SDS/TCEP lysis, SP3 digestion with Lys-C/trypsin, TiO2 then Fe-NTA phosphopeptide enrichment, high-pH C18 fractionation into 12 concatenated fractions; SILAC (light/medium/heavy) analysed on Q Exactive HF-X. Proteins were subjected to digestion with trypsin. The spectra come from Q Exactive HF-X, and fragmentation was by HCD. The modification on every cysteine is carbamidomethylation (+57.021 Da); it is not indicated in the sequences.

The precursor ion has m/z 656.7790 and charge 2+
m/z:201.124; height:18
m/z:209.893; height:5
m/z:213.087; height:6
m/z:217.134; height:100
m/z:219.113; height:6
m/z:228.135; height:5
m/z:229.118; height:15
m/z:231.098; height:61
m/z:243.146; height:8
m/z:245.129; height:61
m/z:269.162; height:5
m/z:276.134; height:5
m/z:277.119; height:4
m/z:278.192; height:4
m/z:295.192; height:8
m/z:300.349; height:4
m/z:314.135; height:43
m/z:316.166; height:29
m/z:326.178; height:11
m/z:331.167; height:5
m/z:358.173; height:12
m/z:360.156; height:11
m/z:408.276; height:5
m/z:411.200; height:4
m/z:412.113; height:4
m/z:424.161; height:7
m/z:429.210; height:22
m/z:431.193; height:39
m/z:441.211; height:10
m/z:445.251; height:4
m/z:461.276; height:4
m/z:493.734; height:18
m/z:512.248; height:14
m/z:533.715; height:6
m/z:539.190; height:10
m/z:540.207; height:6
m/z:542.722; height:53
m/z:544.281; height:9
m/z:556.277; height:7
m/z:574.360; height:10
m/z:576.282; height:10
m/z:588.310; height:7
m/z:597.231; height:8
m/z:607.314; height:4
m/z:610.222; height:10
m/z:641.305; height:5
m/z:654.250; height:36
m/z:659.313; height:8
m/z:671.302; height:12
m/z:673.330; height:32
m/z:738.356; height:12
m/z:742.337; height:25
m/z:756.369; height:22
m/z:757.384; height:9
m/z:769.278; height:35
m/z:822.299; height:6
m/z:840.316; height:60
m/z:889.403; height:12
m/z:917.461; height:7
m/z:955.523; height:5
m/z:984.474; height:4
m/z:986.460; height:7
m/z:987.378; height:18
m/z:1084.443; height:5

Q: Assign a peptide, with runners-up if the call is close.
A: LDPFADGGKT(ph)PD
Estimated probability: 99%

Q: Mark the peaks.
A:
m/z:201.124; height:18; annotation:a2
m/z:209.893; height:5; annotation:?
m/z:213.087; height:6; annotation:y2-18
m/z:217.134; height:100; annotation:PF-28 internal
m/z:219.113; height:6; annotation:FA internal
m/z:228.135; height:5; annotation:?
m/z:229.118; height:15; annotation:b2
m/z:231.098; height:61; annotation:y2
m/z:243.146; height:8; annotation:GGK internal
m/z:245.129; height:61; annotation:PF internal
m/z:269.162; height:5; annotation:?
m/z:276.134; height:5; annotation:?
m/z:277.119; height:4; annotation:?
m/z:278.192; height:4; annotation:?
m/z:295.192; height:8; annotation:?
m/z:300.349; height:4; annotation:?
m/z:314.135; height:43; annotation:y3-98
m/z:316.166; height:29; annotation:PFA internal
m/z:326.178; height:11; annotation:?
m/z:331.167; height:5; annotation:?
m/z:358.173; height:12; annotation:DGGK internal
m/z:360.156; height:11; annotation:DPF internal
m/z:408.276; height:5; annotation:?
m/z:411.200; height:4; annotation:?
m/z:412.113; height:4; annotation:y3
m/z:424.161; height:7; annotation:GGKT(ph) internal
m/z:429.210; height:22; annotation:?
m/z:431.193; height:39; annotation:DPFA internal
m/z:441.211; height:10; annotation:?
m/z:445.251; height:4; annotation:?
m/z:461.276; height:4; annotation:?
m/z:493.734; height:18; annotation:y10-98(2+)
m/z:512.248; height:14; annotation:?
m/z:533.715; height:6; annotation:y10-18(2+)
m/z:539.190; height:10; annotation:?
m/z:540.207; height:6; annotation:y4
m/z:542.722; height:53; annotation:y10(2+)
m/z:544.281; height:9; annotation:b5
m/z:556.277; height:7; annotation:y6-98
m/z:574.360; height:10; annotation:?
m/z:576.282; height:10; annotation:?
m/z:588.310; height:7; annotation:?
m/z:597.231; height:8; annotation:y5
m/z:607.314; height:4; annotation:?
m/z:610.222; height:10; annotation:?
m/z:641.305; height:5; annotation:?
m/z:654.250; height:36; annotation:y6
m/z:659.313; height:8; annotation:b6
m/z:671.302; height:12; annotation:y7-98
m/z:673.330; height:32; annotation:?
m/z:738.356; height:12; annotation:?
m/z:742.337; height:25; annotation:y8-98
m/z:756.369; height:22; annotation:?
m/z:757.384; height:9; annotation:?
m/z:769.278; height:35; annotation:y7
m/z:822.299; height:6; annotation:y8-18
m/z:840.316; height:60; annotation:y8
m/z:889.403; height:12; annotation:y9-98
m/z:917.461; height:7; annotation:?
m/z:955.523; height:5; annotation:?
m/z:984.474; height:4; annotation:b10-98
m/z:986.460; height:7; annotation:y10-98
m/z:987.378; height:18; annotation:y9
m/z:1084.443; height:5; annotation:y10